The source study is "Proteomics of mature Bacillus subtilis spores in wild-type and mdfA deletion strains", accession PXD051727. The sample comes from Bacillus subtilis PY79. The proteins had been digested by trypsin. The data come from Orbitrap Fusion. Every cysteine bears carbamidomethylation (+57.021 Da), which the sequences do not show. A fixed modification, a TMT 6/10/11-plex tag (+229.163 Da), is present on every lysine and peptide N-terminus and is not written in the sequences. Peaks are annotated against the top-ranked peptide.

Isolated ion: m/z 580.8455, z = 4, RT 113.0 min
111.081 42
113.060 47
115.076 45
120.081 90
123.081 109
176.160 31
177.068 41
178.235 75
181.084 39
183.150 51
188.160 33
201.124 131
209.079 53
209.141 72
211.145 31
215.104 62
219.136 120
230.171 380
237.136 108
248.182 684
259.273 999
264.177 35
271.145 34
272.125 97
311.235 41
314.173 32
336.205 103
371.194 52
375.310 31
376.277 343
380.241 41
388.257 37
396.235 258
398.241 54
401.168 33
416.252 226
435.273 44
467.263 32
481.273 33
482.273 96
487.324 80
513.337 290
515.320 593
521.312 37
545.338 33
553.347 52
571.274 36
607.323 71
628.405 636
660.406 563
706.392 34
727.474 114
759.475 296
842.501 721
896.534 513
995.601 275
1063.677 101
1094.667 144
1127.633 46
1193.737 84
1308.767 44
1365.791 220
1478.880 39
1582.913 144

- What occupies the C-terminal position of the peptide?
  Lysine, K.

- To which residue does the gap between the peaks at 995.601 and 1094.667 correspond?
  The match is valine (V): gap 99.066, residue mass 99.068.

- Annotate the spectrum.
  842.501: b5; 628.405: b3; 515.320: b2; 660.406: y3; 896.534: y5; 230.171: whole tag; 376.277: y1; 759.475: y4; 513.337: y2; 995.601: y6; 416.252: b1; 1365.791: y10; 1094.667: y7; 727.474: b4; 237.136: internal VH; 336.205: internal VVH; 272.125: internal GDV; 120.081: immonium F; 1193.737: y8; 487.324: a2; 209.141: internal VH-CO; 215.104: internal VD; 371.194: internal GDVV; 1127.633: b8; 435.273: internal VVVH; 1308.767: y9; 380.241: y4++; 1478.880: y11; 388.257: a1; 401.168: internal DLGD; 314.173: internal DVV

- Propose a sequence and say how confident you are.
  WVLVDLGDVVVHVFHK
Match confidence: 99%

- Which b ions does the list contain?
  b1, b2, b3, b4, b5 and b8.

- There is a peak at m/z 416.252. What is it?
  m/z 416.252 = b1; the first residue (W), charge 1+.

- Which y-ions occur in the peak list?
  y1, y2, y3, y4, y5, y6, y7, y8, y9, y10 and y11.